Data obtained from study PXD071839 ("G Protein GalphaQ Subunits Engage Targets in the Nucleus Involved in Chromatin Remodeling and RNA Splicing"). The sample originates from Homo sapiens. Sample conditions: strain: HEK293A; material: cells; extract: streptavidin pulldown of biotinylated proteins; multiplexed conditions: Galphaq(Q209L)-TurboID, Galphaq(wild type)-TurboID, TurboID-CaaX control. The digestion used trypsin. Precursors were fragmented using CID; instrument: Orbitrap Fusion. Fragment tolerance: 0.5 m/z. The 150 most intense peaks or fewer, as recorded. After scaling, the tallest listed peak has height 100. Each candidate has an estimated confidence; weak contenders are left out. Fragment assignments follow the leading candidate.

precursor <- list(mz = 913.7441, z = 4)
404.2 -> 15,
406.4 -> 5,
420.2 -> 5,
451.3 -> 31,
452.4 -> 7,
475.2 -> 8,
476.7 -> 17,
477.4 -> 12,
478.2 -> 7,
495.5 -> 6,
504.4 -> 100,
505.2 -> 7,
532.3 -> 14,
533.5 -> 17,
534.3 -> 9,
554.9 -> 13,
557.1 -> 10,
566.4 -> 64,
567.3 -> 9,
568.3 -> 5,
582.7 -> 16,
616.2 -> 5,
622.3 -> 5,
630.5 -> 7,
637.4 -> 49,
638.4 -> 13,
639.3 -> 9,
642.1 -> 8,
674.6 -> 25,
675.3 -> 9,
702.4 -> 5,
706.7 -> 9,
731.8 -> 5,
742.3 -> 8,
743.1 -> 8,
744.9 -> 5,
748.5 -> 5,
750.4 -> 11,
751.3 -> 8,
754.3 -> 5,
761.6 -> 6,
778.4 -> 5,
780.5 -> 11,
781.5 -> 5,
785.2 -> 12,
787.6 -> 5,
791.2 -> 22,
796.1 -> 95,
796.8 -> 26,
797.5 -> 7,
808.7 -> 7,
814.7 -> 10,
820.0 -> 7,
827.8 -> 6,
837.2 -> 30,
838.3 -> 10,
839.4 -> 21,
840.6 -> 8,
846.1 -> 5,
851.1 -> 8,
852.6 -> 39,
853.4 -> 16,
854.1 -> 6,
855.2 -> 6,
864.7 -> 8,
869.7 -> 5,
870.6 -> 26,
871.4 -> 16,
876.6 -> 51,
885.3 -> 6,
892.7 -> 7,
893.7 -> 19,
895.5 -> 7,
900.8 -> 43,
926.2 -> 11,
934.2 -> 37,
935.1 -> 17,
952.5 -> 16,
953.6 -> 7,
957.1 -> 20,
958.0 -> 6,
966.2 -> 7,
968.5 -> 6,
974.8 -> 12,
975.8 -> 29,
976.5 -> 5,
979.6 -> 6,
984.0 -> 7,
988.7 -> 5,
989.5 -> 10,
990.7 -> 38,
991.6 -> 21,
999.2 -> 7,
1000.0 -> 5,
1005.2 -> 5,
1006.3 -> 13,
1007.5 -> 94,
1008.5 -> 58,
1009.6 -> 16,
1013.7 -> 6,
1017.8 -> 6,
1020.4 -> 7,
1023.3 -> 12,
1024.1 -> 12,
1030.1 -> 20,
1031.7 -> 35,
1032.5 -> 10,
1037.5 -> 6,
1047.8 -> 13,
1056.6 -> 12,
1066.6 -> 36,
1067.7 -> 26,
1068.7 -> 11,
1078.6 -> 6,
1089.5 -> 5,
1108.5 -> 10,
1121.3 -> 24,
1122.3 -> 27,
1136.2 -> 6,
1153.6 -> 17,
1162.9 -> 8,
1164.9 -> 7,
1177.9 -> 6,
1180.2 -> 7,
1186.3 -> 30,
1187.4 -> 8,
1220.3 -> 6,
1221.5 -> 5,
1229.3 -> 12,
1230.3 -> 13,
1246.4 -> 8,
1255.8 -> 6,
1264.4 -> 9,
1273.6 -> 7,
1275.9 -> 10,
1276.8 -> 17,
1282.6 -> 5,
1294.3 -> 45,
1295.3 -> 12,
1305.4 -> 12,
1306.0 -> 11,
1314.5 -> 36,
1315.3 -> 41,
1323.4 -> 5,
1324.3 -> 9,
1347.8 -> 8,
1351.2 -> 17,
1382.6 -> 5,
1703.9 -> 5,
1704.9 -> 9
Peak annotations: 451.3: y1 +K(+304.21), 566.4: y2 +D, 637.4: y3 +A, 750.4: y4 +L, 1007.5: y6 +PC(+57.02), 1108.5: y7 +T, 554.9: y7++, 1282.6: y9 +SS, 837.2: y12++ +NFE, 974.8: y14++ +YL, 1031.7: y15++ +I, 404.2: b1 +(+304.21)-V, 475.2: b2 +A, 532.3: b3 +G, 839.4: b6 +PPI, 952.5: b7 +L, 1066.6: b8 +N, 1276.8: b10 +PI, 1347.8: b11 +A, 796.1: b13++ +NE, 1703.9: b14 +I, 852.6: b14++, 934.2: b15++ +Y, 990.7: b16++ +L, 1047.8: b17++ +N, 1121.3: b18++ +F, 1229.3: b20++ +ES, 504.4: y6++ or a3, 452.4: y1 isotope, 567.3: y2 isotope, 638.4: y3 isotope, 840.6: b6 isotope, 953.6: b7 isotope, 1008.5: y6 isotope, 1067.7: b8 isotope
Best match: (+304.21)-VAGPPILNPIANEIYLNFESSTPC(+57.02)LADK(+304.21) (prob. 0.99)
Modifications: a TMTpro tag on the N-terminus, carbamidomethylation on C24 and a TMTpro tag on K28 | Theoretical neutral mass: 3650.9515 Da | Mass error: -1.2 ppm | Cleavages seen: 22 of 27 | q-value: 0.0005